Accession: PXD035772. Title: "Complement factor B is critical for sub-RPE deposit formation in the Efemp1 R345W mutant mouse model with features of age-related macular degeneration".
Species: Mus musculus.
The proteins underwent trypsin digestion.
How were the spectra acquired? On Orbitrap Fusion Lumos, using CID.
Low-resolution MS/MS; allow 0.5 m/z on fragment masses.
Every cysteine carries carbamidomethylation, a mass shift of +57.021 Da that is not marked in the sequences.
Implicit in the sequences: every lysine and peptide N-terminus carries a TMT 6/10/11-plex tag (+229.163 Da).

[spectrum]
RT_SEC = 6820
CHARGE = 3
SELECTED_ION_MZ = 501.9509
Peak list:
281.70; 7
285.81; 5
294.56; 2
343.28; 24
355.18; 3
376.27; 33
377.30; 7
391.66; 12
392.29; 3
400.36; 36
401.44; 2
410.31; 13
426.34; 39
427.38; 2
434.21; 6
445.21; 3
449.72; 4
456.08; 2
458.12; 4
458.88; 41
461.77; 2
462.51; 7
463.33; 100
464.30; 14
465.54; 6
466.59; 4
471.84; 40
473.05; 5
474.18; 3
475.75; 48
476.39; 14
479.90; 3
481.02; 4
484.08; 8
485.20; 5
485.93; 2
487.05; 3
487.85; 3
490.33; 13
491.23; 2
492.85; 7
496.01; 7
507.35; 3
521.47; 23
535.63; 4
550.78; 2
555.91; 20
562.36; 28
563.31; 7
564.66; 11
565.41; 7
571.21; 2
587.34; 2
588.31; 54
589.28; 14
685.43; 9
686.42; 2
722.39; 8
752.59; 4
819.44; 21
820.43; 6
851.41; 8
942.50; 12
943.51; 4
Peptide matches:
#1 FGPGPPCVSK - 99%
Modified residues: only the fixed ones
Molecular formula: C63[13C]8H112N14[15N]2O17S
Precursor mass error: -0.8 ppm
Intensity explained: 63%
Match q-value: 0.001
Protein: Titin (Ttn, A2ASS6)
Position in protein: 16672-16681
Protein's organism: Mus musculus
Measured neutral mass: 1502.831 Da
Stretches of unproven order: F1-G2, P3-G4
Labelled peaks: 463.33 = y2 | 588.31 = b4 | 458.88 = y6²⁺ | 471.84 = b7²⁺ | 376.27 = y1 | 562.36 = y3 | 343.28 = b5²⁺ | 521.47 = b8²⁺ | 819.44 = y5 | 555.91 = b9-H2O²⁺ or y9-NH3²⁺ | 464.30 = y2+i | 589.28 = b4+i | 410.31 = y5²⁺ | 391.66 = b6²⁺ | 942.50 = b7 | 564.66 = b9²⁺ or y9²⁺ | 685.43 = b5 | 722.39 = y4 | 563.31 = y3+i | 281.70 = y3²⁺ | 820.43 = y5+i | 434.21 = b2 | 943.51 = b7+i | 686.42 = b5+i